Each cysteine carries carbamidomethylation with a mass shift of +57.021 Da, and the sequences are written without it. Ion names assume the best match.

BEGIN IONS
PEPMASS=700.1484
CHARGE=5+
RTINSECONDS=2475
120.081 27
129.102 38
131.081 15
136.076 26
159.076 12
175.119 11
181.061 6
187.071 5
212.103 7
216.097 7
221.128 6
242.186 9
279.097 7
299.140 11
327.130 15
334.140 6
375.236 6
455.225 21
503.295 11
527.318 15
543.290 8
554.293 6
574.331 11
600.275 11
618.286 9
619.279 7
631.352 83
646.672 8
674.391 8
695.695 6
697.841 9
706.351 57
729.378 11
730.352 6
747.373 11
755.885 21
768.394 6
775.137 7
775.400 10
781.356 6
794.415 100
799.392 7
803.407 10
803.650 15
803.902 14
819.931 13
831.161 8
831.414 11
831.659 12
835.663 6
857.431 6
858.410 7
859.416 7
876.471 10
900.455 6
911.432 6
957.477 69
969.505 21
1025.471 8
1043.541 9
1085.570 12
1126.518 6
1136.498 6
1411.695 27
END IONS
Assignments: y1 +R 175.119, y3 +TV 375.236, y4 +Q 503.295, y5 +A 574.331, y6 +G 631.352, y7 +Y 794.415, y8 +Y 957.477, y9 +K 1085.570, y9 2+ 543.290, y12 +PND 1411.695, y12 2+ 706.351, y13 2+ +V 755.885, y14 2+ +K 819.931, y15 2+ +L 876.471, y17 2+ +GE 969.505, y17 3+ 646.672, y18 3+ +F 695.695, y19 3+ +T 729.378, b2 +AS 159.076, y12-NH3 2+ 697.841, y13-NH3 2+ 747.373, a2 131.081, int GE 187.071, int PN 212.103, int SQ 216.097, int LK 242.186, int YD 279.097, int PND 327.130, int FGE 334.140, int KYY 455.225, int PNDKY 618.286, int PNDKYY 781.356, imm(F) 120.081, imm(Y) 136.076
Best candidate: ASQNSFRIEYDTFGELKVPNDKYYGAQTVR, probability 99%
Chemical formula: C156H234N42O50
Theoretical neutral mass: 3495.7059 Da
Precursor error: -0.1 ppm
Intensity explained: 71%
Protein: Fumarate hydratase, mitochondrial (FH, P07954)
Order not shown by the fragments: A1-S2, Q3-D11, G14-E15, P19-D21, T28-V29

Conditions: The analysed material came from Homo sapiens. Fragmented by HCD.